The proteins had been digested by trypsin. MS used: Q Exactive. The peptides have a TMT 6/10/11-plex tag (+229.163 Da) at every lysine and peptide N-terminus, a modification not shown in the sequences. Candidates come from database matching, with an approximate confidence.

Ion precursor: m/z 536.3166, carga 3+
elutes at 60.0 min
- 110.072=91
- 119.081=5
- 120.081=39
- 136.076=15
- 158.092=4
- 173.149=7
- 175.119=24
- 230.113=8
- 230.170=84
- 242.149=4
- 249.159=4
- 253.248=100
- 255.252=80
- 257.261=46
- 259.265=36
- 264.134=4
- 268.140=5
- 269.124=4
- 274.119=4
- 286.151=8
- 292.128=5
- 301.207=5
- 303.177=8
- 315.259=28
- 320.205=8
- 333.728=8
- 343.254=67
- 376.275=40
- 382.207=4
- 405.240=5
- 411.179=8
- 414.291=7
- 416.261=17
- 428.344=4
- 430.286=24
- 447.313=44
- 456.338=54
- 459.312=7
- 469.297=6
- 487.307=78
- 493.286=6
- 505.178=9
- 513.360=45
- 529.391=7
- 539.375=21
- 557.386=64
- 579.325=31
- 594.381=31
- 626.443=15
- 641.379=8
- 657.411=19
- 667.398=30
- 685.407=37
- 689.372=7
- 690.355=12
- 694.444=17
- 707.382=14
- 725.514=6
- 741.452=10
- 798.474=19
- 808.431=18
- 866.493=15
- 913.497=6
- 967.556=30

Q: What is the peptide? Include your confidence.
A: LLTHN[+0.9840]GFFAK [very strong]

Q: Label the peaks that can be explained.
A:
ion	m/z
Imm-H	110.07
Imm-F	120.08
cleaved tag	230.17
a1	315.26
b1	343.25
y1	376.28
b5^2	405.24
a2	428.34
y2-NH3	430.29
y2	447.31
b2	456.34
a3	529.39
b3-H2O	539.38
b3	557.39
y3	594.38
b4	694.44
y4	741.45
y5	798.47
b6	866.49
y6	913.50

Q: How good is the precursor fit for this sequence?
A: theoretical_mz=536.3168; error=-0.3 ppm.

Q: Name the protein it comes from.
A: (+)-6a-hydroxymaackiain 3-O-methyltransferase 1 (HMM1, O24305, Pisum sativum), residues 77 to 86; it is shared, with other genes numbering 2.

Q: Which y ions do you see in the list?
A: y1, y2, y3, y4, y5 and y6.

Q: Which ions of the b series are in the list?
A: b1, b2, b3, b4, b5 and b6.